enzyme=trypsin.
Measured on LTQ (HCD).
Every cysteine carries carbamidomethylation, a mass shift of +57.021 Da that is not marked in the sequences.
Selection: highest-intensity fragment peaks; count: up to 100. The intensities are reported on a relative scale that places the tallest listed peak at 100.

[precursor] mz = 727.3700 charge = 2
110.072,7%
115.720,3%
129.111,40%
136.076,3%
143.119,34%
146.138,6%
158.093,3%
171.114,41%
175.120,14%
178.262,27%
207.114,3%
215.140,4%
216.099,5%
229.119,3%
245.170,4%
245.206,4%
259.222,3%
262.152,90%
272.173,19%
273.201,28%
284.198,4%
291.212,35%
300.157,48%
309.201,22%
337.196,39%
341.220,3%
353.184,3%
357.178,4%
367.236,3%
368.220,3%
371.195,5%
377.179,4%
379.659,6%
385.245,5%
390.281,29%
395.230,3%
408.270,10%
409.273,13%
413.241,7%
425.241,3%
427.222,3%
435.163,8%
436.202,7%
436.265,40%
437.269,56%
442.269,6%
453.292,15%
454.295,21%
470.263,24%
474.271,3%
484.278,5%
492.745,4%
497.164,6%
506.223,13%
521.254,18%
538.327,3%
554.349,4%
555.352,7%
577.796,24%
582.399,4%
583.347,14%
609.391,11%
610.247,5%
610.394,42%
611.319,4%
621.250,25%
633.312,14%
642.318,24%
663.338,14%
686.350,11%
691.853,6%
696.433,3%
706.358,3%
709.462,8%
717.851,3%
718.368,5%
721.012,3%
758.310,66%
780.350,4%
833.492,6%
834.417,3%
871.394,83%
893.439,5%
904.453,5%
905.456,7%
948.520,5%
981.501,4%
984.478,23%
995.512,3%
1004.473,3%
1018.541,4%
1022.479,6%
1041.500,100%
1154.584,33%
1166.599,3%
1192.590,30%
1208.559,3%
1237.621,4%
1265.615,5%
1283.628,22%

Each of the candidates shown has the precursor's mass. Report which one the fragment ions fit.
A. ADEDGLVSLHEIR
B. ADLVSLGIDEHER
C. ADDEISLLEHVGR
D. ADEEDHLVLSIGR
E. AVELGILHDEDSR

E.

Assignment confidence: almost certain, 99%
Peak identities:
- 175.12: y1
- 262.15: y2
- 377.18: y3
- 506.22: y4
- 621.25: y5
- 758.31: y6
- 379.66: y6++
- 871.39: y7
- 436.20: y7++
- 984.48: y8
- 492.75: y8++
- 1041.50: y9
- 521.25: y9++
- 1154.58: y10
- 577.80: y10++
- 1283.63: y11
- 642.32: y11++
- 691.85: y12++
- 171.11: b2
- 300.16: b3
- 413.24: b4
- 470.26: b5
- 583.35: b6
- 696.43: b7
- 833.49: b8
- 948.52: b9
- 1192.59: b11
- 158.09: y1-NH3
- 1265.62: y11-H2O
- 633.31: y11-H2O++
- 395.23: b4-H2O
- 143.12: a2
- 385.25: a4
- 442.27: a5
- 555.35: a6
- 718.37: precursor-H2O++
- 229.12: int(VE)
- 284.20: int(LGI)
- 497.16: int(HDED)
- 110.07: H immonium